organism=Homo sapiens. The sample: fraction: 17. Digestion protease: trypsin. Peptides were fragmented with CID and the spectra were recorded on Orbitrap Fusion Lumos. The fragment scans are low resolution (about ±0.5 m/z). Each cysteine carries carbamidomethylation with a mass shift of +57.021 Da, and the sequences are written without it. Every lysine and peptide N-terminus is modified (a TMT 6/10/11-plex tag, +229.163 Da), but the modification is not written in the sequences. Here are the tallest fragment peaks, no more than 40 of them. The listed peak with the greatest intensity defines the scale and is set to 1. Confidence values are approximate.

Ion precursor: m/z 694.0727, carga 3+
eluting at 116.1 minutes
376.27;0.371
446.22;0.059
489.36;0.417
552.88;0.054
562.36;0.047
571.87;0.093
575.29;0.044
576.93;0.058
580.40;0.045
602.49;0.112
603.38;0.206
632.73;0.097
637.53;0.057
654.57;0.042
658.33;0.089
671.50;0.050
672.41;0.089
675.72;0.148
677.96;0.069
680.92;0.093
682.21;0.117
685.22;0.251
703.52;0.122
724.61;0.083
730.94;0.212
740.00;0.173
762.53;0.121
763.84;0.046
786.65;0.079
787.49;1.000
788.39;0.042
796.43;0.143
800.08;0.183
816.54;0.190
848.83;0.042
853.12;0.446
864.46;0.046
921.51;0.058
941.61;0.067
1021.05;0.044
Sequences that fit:
  YNSLTINNDITLLK (99%)
Formula: C88[13C]8H160N20[15N]2O28
Precursor error: -0.9 ppm
Source protein: Chymotrypsinogen A (P00766)
Residues: 94-107
Observed mass: 2079.196 Da
Ions assigned:
y1 376.27
y2 489.36
b8^2 575.29
y8^2 580.40
y3 602.49
b9^2 632.73
y4 703.52
b11-H2O^2 730.94
b11^2 740.00
y12^2 787.49
b12^2 796.43
y5 816.54
b13^2 853.12
b6 921.51